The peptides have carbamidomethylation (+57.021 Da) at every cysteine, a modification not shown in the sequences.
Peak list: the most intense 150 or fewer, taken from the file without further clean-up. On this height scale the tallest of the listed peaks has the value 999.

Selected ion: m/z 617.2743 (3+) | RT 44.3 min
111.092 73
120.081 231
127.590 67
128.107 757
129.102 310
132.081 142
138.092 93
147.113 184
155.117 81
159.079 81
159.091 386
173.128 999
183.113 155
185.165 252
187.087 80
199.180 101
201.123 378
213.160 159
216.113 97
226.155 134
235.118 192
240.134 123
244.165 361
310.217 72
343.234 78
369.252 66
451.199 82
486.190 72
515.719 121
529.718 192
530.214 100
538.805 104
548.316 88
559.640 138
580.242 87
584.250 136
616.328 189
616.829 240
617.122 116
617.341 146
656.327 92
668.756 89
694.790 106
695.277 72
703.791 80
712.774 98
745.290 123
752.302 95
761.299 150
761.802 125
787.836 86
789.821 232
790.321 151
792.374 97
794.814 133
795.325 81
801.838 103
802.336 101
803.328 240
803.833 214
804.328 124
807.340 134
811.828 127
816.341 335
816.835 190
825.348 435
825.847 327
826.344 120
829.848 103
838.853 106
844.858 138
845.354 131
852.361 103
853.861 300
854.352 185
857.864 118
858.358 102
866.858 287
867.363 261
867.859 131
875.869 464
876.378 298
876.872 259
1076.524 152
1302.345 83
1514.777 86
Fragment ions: 147.113 y1 | 244.165 y2 | 703.791 y12(2+) | 825.348 y14(2+) | 875.869 y15(2+) | 584.250 y15(3+) | 201.123 b2 | 129.102 y1-H2O | 226.155 y2-H2O | 694.790 y12-H2O(2+) | 695.277 y12-NH3(2+) | 787.836 y13-H2O(2+) | 816.341 y14-H2O(2+) | 866.858 y15-H2O(2+) | 183.113 b2-H2O | 240.134 b3-H2O | 173.128 a2 | 159.091 imm. W | 825.847 y14(2+) isotope | 826.344 y14(2+) 2nd isotope | 867.363 y15-H2O(2+) isotope | 867.859 y15-H2O(2+) 2nd isotope | 876.378 y15(2+) isotope
Potential peptides:
* VTGWGNLYETWSSSPK with a calcium ion in place of two protons (+37.947 Da) (unlocalised)	40%

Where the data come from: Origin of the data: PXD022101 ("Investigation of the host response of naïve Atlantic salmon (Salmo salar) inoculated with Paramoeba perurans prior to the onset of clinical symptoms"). Species of origin: Salmo salar. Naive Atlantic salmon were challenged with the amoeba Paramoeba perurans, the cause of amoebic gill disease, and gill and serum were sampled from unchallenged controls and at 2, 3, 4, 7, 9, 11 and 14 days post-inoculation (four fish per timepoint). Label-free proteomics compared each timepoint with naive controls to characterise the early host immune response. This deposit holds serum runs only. Serum diluted in Tris/SDS buffer, reduced with DTT, FASP clean-up, iodoacetamide alkylation, trypsin digestion, C18 StageTip desalting; 60 min C18 nanoLC gradient, Q Exactive data-dependent top-12 HCD, label-free. Conditions of this sample: material: blood serum. Digestion: trypsin. Mass spectrometer Q Exactive, fragmentation HCD.